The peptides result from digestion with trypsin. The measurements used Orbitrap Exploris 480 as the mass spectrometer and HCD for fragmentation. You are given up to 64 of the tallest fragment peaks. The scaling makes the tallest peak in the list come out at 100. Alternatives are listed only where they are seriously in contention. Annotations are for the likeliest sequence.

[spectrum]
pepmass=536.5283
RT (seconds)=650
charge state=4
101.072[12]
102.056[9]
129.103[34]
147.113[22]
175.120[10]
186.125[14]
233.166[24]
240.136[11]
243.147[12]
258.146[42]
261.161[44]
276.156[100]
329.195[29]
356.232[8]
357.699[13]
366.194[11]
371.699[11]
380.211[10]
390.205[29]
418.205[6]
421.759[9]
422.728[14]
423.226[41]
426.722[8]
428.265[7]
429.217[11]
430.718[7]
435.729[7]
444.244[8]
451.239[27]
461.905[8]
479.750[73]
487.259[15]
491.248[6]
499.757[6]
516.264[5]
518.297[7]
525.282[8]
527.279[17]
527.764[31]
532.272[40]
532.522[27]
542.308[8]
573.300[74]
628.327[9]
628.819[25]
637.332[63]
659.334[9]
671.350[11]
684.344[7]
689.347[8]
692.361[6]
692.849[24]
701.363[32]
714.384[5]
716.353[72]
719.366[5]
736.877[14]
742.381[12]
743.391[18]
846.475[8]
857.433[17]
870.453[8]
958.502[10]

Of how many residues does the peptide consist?
The peptide has 18 residues.

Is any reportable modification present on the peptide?
No.

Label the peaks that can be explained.
y1: 175.120
y6(2+): 366.194
y7(2+): 430.718
y8(2+): 487.259
y10(2+): 573.300
y11(2+): 637.332
y12(2+): 701.363
y13(2+): 736.877
b4: 542.308
b5: 671.350
b6: 742.381
b6(2+): 371.699
b7: 870.453
b7(2+): 435.729
b8(2+): 499.757
y11-H2O(2+): 628.327
y11-NH3(2+): 628.819
y12-H2O(2+): 692.361
y12-NH3(2+): 692.849
b4-NH3: 525.282
b7-H2O(2+): 426.722
b8-NH3(2+): 491.248
p-NH3(4+): 532.272
imm Q: 101.072
imm E: 102.056
p-NH3(4+) iso1: 532.522

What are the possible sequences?
RKEQEAQQATLEAEEARR (confidence 98%)